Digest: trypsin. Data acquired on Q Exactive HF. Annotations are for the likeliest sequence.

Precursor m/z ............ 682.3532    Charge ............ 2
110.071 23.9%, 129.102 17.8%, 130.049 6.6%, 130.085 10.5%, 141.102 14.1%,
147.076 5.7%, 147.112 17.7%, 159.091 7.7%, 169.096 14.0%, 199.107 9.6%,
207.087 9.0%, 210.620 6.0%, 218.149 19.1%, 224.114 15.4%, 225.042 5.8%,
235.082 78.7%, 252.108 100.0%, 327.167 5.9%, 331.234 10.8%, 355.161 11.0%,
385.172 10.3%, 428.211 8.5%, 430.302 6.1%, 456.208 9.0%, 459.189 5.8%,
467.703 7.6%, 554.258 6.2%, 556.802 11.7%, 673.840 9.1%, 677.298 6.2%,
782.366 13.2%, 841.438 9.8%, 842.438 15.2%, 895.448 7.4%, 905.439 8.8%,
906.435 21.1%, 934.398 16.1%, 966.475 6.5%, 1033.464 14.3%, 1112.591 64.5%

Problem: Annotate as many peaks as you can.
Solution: 147.112 is y1 +K; 218.149 is y2 +A; 331.234 is y3 +L; 430.302 is y4 +V; 1112.591 is y10; 556.802 is y10²⁺; 252.108 is b2 +NH; 677.298 is b6; 934.398 is b8 +QE; 467.703 is b8²⁺; 1033.464 is b9 +V; 129.102 is y1-H2O; 130.085 is y1-NH3; 235.082 is b2-NH3; 459.189 is b8-NH3²⁺; 224.114 is a2; 673.840 is p-NH3²⁺; 355.161 is PEQ internal; 428.211 is AQEV internal; 554.258 is PEQAQ internal; 110.071 is Imm-H

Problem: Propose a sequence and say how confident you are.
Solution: NHPEQAQEVLAK (high, 99%)

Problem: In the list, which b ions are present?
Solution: b2, b6, b8 and b9.